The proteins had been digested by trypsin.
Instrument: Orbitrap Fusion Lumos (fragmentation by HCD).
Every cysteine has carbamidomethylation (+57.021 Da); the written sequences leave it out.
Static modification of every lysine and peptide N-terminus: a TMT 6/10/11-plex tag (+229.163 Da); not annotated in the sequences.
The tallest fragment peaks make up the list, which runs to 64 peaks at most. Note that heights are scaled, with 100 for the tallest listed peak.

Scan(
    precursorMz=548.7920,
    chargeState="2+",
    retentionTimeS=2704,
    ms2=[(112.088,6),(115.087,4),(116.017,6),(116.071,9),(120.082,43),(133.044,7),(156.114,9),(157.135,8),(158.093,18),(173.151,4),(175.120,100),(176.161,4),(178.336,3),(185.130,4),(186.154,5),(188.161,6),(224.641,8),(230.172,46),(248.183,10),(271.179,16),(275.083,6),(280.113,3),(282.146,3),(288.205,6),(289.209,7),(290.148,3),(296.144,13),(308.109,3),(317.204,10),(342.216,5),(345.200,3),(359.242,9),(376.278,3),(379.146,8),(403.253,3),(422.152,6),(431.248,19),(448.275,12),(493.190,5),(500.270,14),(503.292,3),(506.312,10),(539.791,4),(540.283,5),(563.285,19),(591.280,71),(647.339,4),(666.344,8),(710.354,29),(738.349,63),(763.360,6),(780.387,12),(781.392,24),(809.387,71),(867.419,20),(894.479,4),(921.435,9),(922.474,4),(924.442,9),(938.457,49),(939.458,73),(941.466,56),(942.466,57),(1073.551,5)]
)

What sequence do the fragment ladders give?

A neutral mass of 1095.569 Da follows from the precursor at m/z 548.7920 with charge 2+.

y ions read from the C-terminal end; the starting point is water plus a proton (19.018):
y1 175.120: +156.102 = R
y2 288.205: +113.085 = L/I
y3 359.242: +71.037 = A
y4 506.312: +147.070 = F
y5 666.344: +160.032 = C(+57.02)
y6 780.387: +114.043 = N
MH+ - last y ion: 316.19 = S with the terminal +229.16

b series, reading in from the N-terminus, initial value a proton (1.007):
b1 317.204: +316.197 = S with the terminal +229.16
b2 431.248: +114.044 = N
b3 591.280: +160.032 = C(+57.02)
b4 738.349: +147.069 = F
b5 809.387: +71.038 = A
b6 922.474: +113.087 = L/I
MH+ less water exceeds the last b ion by 156.09, corresponding to R

Matched peptide: SNCFAIR. Calculated mass: 1095.570 Da. The ladders do not distinguish L from I.

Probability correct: 99%
What each peak is: 175.120 is y1, 288.205 is y2, 359.242 is y3, 506.312 is y4, 666.344 is y5, 780.387 is y6, 317.204 is b1, 431.248 is b2, 591.280 is b3, 738.349 is b4, 809.387 is b5, 922.474 is b6, 158.093 is y1-NH3, 271.179 is y2-NH3, 342.216 is y3-NH3, 763.360 is y6-NH3, 289.209 is a1, 403.253 is a2, 563.285 is a3, 710.354 is a4, 781.392 is a5, 894.479 is a6, 539.791 is parent-H2O²⁺, 540.283 is parent-NH3²⁺, 157.135 is internal AI-CO, 185.130 is internal AI, 275.083 is internal NC, 280.113 is internal CF-CO, 308.109 is internal CF, 379.146 is internal CFA, 422.152 is internal NCF, 493.190 is internal NCFA, 112.088 is Imm-R-NH3, 120.082 is Imm-F, 133.044 is Imm-C(cam), 230.172 is whole tag